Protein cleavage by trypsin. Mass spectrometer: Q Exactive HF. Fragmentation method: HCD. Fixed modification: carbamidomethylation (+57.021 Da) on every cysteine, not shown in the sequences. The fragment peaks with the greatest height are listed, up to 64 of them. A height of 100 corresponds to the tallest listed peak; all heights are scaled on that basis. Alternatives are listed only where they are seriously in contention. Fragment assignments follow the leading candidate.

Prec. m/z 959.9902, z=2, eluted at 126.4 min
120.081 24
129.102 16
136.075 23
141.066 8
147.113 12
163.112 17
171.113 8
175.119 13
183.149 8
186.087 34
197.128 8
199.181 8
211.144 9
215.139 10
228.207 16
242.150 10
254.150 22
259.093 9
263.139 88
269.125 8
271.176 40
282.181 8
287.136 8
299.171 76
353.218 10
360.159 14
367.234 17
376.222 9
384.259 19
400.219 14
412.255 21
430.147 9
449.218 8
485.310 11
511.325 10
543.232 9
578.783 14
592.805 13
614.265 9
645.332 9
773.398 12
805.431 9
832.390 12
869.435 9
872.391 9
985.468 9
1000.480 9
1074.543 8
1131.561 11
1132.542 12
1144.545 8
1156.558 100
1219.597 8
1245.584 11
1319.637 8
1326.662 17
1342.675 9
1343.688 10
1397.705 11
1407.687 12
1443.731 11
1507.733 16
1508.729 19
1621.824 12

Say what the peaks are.
263.139 (y2) | 376.222 (y3) | 773.398 (y6) | 1074.543 (y9) | 1131.561 (y10) | 1319.637 (y12) | 1507.733 (y14) | 186.087 (b3) | 299.171 (b4) | 412.255 (b5) | 1342.675 (y13-CH4SO) | 1443.731 (y14-CH4SO) | 271.176 (a4) | 384.259 (a5) | 242.150 (internal-GAL) | 120.081 (F immonium) | 1343.688 (y13-CH4SO isotope) | 1508.729 (y14 isotope)

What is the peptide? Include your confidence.
1) GGALLTSTSGPGFHLM(ox)LPF: 0.98

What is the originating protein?
Erlin-2 (ERLIN2, O94905), residues 37 to 55.